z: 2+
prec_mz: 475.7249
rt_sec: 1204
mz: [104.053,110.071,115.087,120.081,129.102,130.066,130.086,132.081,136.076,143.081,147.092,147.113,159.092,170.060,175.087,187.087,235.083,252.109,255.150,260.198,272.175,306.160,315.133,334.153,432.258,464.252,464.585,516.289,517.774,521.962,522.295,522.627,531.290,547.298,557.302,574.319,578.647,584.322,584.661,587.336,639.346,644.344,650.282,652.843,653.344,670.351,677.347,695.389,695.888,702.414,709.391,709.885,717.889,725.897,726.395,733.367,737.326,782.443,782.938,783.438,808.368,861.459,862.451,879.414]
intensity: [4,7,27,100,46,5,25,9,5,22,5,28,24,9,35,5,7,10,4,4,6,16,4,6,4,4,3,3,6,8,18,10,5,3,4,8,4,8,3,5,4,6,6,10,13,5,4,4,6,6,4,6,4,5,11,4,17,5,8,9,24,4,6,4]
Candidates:
1. AAASCDWVK	99%
Mods: none
Chemical formula: C41H63N11O13S
Monoisotopic mass: 949.4328 Da
Share of listed intensity explained: 33%
Taxon: Akkermansia muciniphila
Measured neutral mass: 949.435 Da
Order taken from the database: S4-C5, W7-V8
Fragment matches: 115.09 (a2) | 129.10 (y1-H2O) | 130.09 (y1-NH3) | 143.08 (b2) | 147.11 (y1) | 159.09 (imm W) | 432.26 (y3) | 547.30 (y4) | 737.33 (y6) | 808.37 (y7) | 879.41 (y8)

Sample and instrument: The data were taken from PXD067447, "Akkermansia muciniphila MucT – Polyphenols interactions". The sample under study is from Akkermansia muciniphila ATCC BAA-835. Sample conditions: strain: MucT (ATCC BAA-835); material: cells; medium: basal medium; treatment: vehicle control; time: 21 h. Proteins were digested with trypsin. Fragment spectra were generated by HCD and measured on Orbitrap Exploris 480.